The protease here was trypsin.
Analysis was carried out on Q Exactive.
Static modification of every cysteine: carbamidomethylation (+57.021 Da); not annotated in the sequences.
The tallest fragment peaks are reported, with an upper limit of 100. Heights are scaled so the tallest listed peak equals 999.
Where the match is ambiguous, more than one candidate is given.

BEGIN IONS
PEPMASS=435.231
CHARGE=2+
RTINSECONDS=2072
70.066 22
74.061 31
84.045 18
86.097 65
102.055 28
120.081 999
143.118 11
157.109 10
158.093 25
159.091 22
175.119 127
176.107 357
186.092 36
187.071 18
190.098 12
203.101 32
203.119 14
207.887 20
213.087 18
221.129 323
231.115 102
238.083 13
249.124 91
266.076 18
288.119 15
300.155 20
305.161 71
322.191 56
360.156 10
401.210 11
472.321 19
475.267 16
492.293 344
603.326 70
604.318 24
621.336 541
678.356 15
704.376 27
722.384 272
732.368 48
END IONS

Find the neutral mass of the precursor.
That works out to 868.447 Da: (m/z − 1.00728) × 2.

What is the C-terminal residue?
R = arginine.

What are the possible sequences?
FTEGLFR
Confidence: secure, 99%

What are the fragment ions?
74.061 = immonium T | 84.045 = immonium E-H2O | 86.097 = immonium L/I | 102.055 = immonium E | 120.081 = immonium F | 157.109 = y1-H2O | 158.093 = y1-NH3 | 175.119 = y1 | 187.071 = int EG | 221.129 = a2 | 231.115 = b2-H2O | 249.124 = b2 | 288.119 = int TEG | 300.155 = int EGL | 305.161 = y2-NH3 | 322.191 = y2 | 360.156 = b3-H2O | 475.267 = y4-NH3 | 492.293 = y4 | 603.326 = y5-H2O | 621.336 = y5 | 704.376 = y6-H2O | 722.384 = y6

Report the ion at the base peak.
m/z 120.081: immonium F, the immonium ion of phenylalanine.